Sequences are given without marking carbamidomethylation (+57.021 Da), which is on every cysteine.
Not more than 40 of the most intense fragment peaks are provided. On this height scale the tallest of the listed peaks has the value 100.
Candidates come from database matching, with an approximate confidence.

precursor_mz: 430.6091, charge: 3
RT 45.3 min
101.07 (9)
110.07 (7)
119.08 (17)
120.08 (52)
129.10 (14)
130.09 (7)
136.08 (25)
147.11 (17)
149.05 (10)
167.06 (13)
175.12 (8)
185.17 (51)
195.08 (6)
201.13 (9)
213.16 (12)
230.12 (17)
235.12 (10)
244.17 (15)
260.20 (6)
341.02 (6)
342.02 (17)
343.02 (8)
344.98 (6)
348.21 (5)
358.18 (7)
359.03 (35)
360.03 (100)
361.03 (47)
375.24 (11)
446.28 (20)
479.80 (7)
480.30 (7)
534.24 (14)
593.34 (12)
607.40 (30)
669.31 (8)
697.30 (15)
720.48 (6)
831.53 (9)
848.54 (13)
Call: LVTQQLPHLLK, probability 99%
Monoisotopic mass: 1288.7867 Da | Explained intensity: 26% | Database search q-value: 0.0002 | Protein's organism: Homo sapiens | Measured neutral mass: 1288.805 Da | Peptide ends: one end was not made by the enzyme | Order not shown by the fragments: L1-V2, T3-Q4, P7-L9
Explained peaks:
101.07 (9) <imm Q>
110.07 (7) <imm H>
119.08 (17) <n/a>
120.08 (52) <n/a>
129.10 (14) <y1-H2O>
130.09 (7) <y1-NH3>
136.08 (25) <n/a>
147.11 (17) <y1>
149.05 (10) <n/a>
167.06 (13) <n/a>
175.12 (8) <n/a>
185.17 (51) <a2>
195.08 (6) <n/a>
201.13 (9) <n/a>
213.16 (12) <b2>
230.12 (17) <n/a>
235.12 (10) <n/a>
244.17 (15) <n/a>
260.20 (6) <y2>
341.02 (6) <n/a>
342.02 (17) <n/a>
343.02 (8) <n/a>
344.98 (6) <n/a>
348.21 (5) <internal LPH>
358.18 (7) <n/a>
359.03 (35) <n/a>
360.03 (100) <n/a>
361.03 (47) <n/a>
375.24 (11) <n/a>
446.28 (20) <n/a>
479.80 (7) <n/a>
480.30 (7) <n/a>
534.24 (14) <n/a>
593.34 (12) <n/a>
607.40 (30) <y5>
669.31 (8) <n/a>
697.30 (15) <n/a>
720.48 (6) <y6>
831.53 (9) <n/a>
848.54 (13) <y7>

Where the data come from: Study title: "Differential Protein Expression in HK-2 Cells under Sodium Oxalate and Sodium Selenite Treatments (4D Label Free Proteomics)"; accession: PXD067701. The sample was taken from Homo sapiens. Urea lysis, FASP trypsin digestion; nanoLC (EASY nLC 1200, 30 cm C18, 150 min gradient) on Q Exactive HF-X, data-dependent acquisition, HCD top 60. Digestion enzyme: trypsin. Fragmentation was done with HCD.